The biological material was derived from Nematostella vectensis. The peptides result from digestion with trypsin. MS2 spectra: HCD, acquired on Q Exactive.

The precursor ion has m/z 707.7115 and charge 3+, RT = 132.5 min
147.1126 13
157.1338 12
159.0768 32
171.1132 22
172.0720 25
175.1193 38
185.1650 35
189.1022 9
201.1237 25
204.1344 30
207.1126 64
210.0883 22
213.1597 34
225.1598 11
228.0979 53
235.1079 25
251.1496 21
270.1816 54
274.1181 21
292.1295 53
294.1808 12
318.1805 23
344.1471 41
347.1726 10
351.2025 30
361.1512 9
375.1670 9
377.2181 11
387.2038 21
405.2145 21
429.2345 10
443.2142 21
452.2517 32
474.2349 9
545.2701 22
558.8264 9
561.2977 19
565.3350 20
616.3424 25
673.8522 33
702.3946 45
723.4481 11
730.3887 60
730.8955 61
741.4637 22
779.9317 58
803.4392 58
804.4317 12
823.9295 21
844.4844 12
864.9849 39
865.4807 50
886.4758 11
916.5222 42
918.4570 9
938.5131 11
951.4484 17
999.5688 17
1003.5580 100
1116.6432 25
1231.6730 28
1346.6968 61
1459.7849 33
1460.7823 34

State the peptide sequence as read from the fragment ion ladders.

The neutral mass calculated from the precursor m/z 707.7115 and charge 3+ is 2120.113 Da.

y series, C-terminal end first, starting from the mass of water plus a proton (19.018):
y1 147.1126: +128.0948 = K
y2 204.1344: +57.0218 = G
y3 351.2025: +147.0681 = F
y4 452.2517: +101.0492 = T
y5 565.3350: +113.0833 = L/I
y6 702.3946: +137.0596 = H
y7 803.4392: +101.0446 = T
y8 916.5222: +113.0830 = L/I
y9 1003.5580: +87.0358 = S
y10 1116.6432: +113.0852 = L/I
y11 1231.6730: +115.0298 = D
y12 1346.6968: +115.0238 = D
y13 1459.7849: +113.0881 = L/I
Beyond the last y ion, up to the whole peptide (MH+): 661.34 = an open gap

Sequence with mass gaps: [661.34 Da]LDDLSLTHLTFGK. Each L may be isoleucine.

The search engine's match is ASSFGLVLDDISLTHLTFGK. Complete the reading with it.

- ASSFGLV: calculated 661.344, observed 661.34
The whole peptide comes to 2120.115 Da, against 2120.113 measured.

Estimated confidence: 0.99
Marked peaks:
- 147.1126: y1
- 159.0768: b2
- 171.1132: int. GL
- 185.1650: int. LV-CO
- 201.1237: int. IS
- 204.1344: y2
- 207.1126: int. SF-CO
- 213.1597: int. LV
- 228.0979: b3-H2O
- 235.1079: int. SF
- 251.1496: int. HL
- 270.1816: int. GLV
- 274.1181: int. SFG-H2O
- 292.1295: int. SFG
- 318.1805: int. FGL
- 344.1471: int. LDD
- 351.2025: y3
- 375.1670: b4-H2O
- 405.2145: int. SFGL
- 429.2345: int. DISL
- 443.2142: int. VLDD
- 452.2517: y4
- 545.2701: b6-H2O
- 558.8264: y10++
- 565.3350: y5
- 616.3424: y11++
- 673.8522: y12++
- 702.3946: y6
- 730.3887: y13++
- 730.8955: y13++ isotope
- 779.9317: y14++
- 803.4392: y7
- 864.9849: y16++
- 865.4807: y16++ isotope
- 916.5222: y8
- 938.5131: y17++
- 1003.5580: y9
- 1116.6432: y10
- 1231.6730: y11
- 1346.6968: y12
- 1459.7849: y13
- 1460.7823: y13 isotope